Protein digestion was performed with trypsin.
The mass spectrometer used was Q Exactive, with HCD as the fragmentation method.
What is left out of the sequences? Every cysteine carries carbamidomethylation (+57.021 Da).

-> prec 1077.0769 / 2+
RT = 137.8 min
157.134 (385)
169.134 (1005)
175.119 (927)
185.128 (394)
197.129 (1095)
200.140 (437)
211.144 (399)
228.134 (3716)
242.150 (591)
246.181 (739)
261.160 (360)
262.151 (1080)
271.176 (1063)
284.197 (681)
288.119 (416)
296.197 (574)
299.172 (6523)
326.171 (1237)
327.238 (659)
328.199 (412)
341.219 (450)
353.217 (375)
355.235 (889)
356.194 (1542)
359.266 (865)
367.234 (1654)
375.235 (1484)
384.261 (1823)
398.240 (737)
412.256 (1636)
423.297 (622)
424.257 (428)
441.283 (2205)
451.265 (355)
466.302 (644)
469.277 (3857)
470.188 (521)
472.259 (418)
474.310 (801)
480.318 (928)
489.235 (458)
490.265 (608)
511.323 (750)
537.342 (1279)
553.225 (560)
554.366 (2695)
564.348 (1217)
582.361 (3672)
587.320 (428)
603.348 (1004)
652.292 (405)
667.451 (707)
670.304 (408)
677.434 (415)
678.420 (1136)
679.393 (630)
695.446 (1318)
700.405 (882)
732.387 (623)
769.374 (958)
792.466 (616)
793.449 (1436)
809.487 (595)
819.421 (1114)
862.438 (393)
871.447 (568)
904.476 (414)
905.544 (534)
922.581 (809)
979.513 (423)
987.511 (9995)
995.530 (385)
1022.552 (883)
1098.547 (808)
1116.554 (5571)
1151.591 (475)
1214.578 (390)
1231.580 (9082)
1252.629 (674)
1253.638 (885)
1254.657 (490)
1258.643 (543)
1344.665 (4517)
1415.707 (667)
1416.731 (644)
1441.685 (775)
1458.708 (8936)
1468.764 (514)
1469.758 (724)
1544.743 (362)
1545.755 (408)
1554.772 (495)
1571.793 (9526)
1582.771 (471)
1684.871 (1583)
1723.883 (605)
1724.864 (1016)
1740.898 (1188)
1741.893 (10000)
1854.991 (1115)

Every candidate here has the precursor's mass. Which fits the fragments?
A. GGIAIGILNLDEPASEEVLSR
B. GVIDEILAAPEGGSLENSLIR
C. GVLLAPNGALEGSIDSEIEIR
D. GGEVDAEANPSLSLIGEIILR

Best fit: A
b and y ions with a match: 24 for A, 1 for B, 2 for C and 1 for D.

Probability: 99%
Labelled peaks: 157.134 -> internal IA-CO; 175.119 -> y1; 185.128 -> internal IA; 200.140 -> a3; 228.134 -> b3; 242.150 -> internal GIA; 262.151 -> y2; 271.176 -> a4; 284.197 -> internal IGI; 288.119 -> internal ASE; 299.172 -> b4; 341.219 -> internal ILN; 355.235 -> internal GIAI; 375.235 -> y3; 384.261 -> a5; 398.240 -> internal GILN; 412.256 -> b5; 441.283 -> a6; 451.265 -> b6-H2O; 469.277 -> b6; 554.366 -> a7; 564.348 -> b7-H2O; 582.361 -> b7; 603.348 -> y5; 667.451 -> a8; 677.434 -> b8-H2O; 695.446 -> b8; 732.387 -> y6; 792.466 -> b9-NH3; 809.487 -> b9; 819.421 -> y7; 871.447 -> y16 2+; 905.544 -> b10-NH3; 922.581 -> b10; 987.511 -> y9; 1098.547 -> y10-H2O; 1116.554 -> y10; 1231.580 -> y11; 1344.665 -> y12; 1441.685 -> y13-NH3; 1458.708 -> y13; 1554.772 -> y14-NH3; 1571.793 -> y14; 1684.871 -> y15; 1723.883 -> y16-H2O; 1724.864 -> y16-NH3; 1741.893 -> y16; 1854.991 -> y17